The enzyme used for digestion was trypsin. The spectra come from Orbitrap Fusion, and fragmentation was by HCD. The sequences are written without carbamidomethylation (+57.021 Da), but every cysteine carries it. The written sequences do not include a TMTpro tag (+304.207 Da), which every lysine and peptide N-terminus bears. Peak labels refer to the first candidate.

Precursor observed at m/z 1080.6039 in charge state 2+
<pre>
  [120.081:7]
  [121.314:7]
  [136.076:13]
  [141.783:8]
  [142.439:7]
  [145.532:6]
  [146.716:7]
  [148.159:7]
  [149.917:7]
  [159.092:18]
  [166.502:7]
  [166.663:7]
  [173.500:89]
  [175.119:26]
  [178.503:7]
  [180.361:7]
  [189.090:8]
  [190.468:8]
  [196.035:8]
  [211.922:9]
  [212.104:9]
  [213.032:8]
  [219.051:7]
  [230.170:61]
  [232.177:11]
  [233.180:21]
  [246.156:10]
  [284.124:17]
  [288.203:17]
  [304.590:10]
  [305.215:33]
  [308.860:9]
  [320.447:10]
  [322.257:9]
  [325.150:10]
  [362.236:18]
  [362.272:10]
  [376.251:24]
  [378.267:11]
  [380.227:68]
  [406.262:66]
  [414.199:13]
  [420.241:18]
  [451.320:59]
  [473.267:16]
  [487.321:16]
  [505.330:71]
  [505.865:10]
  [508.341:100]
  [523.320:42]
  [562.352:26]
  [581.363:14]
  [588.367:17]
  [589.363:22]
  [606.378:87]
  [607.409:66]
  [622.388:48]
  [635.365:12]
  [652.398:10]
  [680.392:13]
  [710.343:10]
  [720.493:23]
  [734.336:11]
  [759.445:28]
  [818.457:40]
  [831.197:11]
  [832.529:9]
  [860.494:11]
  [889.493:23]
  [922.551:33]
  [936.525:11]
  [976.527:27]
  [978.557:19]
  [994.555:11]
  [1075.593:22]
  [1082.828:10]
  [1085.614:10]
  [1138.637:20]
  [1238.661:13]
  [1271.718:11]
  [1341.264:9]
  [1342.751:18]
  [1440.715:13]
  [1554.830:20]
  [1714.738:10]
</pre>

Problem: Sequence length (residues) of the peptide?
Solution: 15 residues long.

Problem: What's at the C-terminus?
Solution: Lysine, i.e. K.

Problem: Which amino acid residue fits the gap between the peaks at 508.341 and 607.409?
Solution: The match is valine (V): gap 99.068, residue mass 99.068.

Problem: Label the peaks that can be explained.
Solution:
* 451.320 = y1 +K
* 508.341 = y2 +G
* 607.409 = y3 +V
* 720.493 = y4 +I
* 922.551 = y6 +SD
* 1085.614 = y7 +Y
* 1271.718 = y9 +SV
* 1342.751 = y10 +A
* 1554.830 = y12 +PD
* 406.262 = b1 +T
* 505.330 = b2 +V
* 606.378 = b3 +T
* 818.457 = b5 +PD
* 889.493 = b6 +A
* 976.527 = b7 +S
* 1075.593 = b8 +V
* 1238.661 = b9 +Y
* 1440.715 = b11 +SD
* 487.321 = b2-H2O
* 588.367 = b3-H2O
* 378.267 = a1
* 284.124 = int(PDA)
* 136.076 = imm(Y)
* 305.215 = cleaved tag

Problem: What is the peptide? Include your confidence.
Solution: TVTPDASVYSDIVGK
Assignment confidence: confident, 99%